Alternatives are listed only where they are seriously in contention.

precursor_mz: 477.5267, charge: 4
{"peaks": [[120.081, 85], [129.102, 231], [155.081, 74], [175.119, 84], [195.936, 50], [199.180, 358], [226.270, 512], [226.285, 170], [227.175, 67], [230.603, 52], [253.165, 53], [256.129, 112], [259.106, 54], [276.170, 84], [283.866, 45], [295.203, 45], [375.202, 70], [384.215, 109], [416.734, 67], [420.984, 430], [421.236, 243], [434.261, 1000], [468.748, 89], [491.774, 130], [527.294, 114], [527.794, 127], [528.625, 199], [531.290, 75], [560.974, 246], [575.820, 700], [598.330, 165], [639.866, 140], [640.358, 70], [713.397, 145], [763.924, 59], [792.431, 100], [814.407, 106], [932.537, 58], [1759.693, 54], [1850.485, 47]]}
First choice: LLPGTFKPADLRPPSAAR, confident, 99%
PTMs: none
Elemental formula: C87H143N25O23
Explained intensity: 73%
From protein: Guanylate kinase 1 (CHLRE_08g377350v5, A0A2K3DHS7)
Residues: 944-961
Residues whose order the peaks leave open: L11-R12, P13-A17
Annotated peaks:
y1 175.119
y6 598.330
y8^2 434.261
y9^2 491.774
y10^2 527.294
y11^2 575.820
y11^3 384.215
y12^2 639.866
y13^2 713.397
y14^2 763.924
y15^2 792.431
y15^3 528.625
y16^3 560.974
y16^4 420.984
b2 227.175
a2 199.180
internal PG 155.081
internal PGT 256.129
internal FK 276.170
internal PGTFK 531.290
imm. F 120.081
y16^4 isotope 421.236
y10^2 isotope 527.794

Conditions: Species in the dataset: Synechocystis sp. PCC 6803 and Chlamydomonas reinhardtii. Experimental condition: extract: co-immunoprecipitation eluate, in-gel trypsin digest. Peptides were generated by digestion with trypsin. Fragmentation was carried out by HCD.